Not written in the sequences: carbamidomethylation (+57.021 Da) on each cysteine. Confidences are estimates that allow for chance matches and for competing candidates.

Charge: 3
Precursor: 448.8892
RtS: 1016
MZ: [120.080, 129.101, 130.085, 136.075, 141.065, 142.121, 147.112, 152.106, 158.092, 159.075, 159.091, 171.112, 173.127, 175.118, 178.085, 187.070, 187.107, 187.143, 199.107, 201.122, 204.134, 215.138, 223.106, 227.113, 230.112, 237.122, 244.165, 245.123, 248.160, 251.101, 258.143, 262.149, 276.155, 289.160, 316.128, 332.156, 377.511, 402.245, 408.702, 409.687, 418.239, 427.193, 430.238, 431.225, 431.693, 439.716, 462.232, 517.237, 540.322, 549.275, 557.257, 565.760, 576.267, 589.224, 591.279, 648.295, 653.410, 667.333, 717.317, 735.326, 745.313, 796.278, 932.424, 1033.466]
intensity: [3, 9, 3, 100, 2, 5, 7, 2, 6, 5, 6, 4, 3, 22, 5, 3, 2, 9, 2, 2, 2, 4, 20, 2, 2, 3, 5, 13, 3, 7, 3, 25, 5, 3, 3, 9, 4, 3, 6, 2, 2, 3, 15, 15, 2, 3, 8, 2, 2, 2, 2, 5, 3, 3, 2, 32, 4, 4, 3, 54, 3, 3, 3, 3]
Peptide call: LTPTNFNSHEGK 90%
Molecular formula: C58H89N17O20; Theoretical neutral mass: 1343.6470 Da; Mass error: -0.9 ppm; Backbone bonds with an ion: 6 of 11; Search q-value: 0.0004; Protein: LIM zinc-binding domain-containing protein (tag-273, A0A061AD47); Location: 234-245; Residues the ladder does not order: L1-T2, F6-E10
Matched peaks: y1+ at 147.112, y2+ at 204.134, y7++ at 409.687, y8+ at 932.424, y9+ at 1033.466, y9++ at 517.237, y10++ at 565.760, y10+++ at 377.511, b2+ at 215.138, y1-H2O+ at 129.101, y1-NH3+ at 130.085, y2-NH3+ at 187.107, a2+ at 187.143, immonium F at 120.080

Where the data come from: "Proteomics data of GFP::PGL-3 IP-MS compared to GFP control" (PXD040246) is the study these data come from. The sample derives from Caenorhabditis elegans. Conditions of this sample: material: embryos; treatment: heat stress (26 °C); extract: GFP-Trap immunoprecipitation. The digest was prepared with trypsin. Instrument and fragmentation method: Orbitrap Exploris 480, HCD.